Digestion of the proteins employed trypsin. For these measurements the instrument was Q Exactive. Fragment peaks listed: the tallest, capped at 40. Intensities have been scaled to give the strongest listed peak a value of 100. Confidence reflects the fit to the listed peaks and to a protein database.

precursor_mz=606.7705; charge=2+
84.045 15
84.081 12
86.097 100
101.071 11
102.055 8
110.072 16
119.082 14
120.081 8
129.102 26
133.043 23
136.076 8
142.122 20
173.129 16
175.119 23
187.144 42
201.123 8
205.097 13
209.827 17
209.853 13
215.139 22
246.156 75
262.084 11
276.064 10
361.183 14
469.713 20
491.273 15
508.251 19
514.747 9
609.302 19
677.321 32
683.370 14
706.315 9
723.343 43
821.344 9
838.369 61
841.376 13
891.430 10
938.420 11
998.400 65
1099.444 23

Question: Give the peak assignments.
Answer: 175.119 (y1), 246.156 (y2), 361.183 (y3), 508.251 (y4), 609.302 (y5), 723.343 (y6), 838.369 (y7), 998.400 (y8), 1099.444 (y9), 215.139 (b2), 706.315 (y6-NH3), 821.344 (y7-NH3), 187.144 (a2), 262.084 (internal TC(+57.02)), 276.064 (internal C(+57.02)D), 86.097 (L/I immonium), 120.081 (F immonium), 133.043 (C(cam) immonium)

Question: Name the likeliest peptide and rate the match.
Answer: ITC(+57.02)DNTFDAR - almost certain

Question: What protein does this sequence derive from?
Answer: Putative vacuolar atp synthase subunit e (TGGT1_305290, S7UI40), residues 315 to 324.

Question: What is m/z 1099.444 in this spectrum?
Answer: m/z 1099.444 is identified as y9, representing the last 9 residues (TCDNTFDAR), charge 1+.

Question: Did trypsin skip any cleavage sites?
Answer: No missed sites.